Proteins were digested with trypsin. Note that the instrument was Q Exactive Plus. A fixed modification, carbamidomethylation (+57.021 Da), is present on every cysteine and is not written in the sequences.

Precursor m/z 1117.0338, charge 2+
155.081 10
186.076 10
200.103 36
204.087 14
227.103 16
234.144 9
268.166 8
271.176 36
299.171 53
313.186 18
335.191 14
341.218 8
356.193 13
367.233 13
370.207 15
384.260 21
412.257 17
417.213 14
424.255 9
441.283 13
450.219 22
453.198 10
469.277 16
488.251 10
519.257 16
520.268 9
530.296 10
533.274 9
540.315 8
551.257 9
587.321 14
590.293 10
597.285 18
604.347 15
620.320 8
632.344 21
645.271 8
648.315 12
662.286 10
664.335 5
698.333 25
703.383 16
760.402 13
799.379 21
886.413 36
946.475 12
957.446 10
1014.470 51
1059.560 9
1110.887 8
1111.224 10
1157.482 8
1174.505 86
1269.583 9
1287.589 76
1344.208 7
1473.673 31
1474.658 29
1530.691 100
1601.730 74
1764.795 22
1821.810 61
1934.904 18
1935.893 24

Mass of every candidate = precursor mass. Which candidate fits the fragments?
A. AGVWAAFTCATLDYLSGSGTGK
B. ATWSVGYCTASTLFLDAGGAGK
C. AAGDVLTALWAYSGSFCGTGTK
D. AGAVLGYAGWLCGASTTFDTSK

D, that is, AGAVLGYAGWLCGASTTFDTSK.

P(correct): 99%
Assigned peaks: 200.103: b3 | 234.144: y2 | 271.176: a4 | 299.171: b4 | 335.191: y3 | 341.218: internal-GAVL | 384.260: a5 | 412.257: b5 | 441.283: a6 | 450.219: y4 | 469.277: b6 | 597.285: y5 | 604.347: a7 | 632.344: b7 | 698.333: y6 | 703.383: b8 | 760.402: b9 | 799.379: y7 | 886.413: y8 | 946.475: b10 | 957.446: y9 | 1014.470: y10 | 1059.560: b11 | 1157.482: y11-NH3 | 1174.505: y11 | 1269.583: y12-H2O | 1287.589: y12 | 1473.673: y13 | 1530.691: y14 | 1601.730: y15 | 1764.795: y16 | 1821.810: y17 | 1934.904: y18 | 1935.893: y18 13C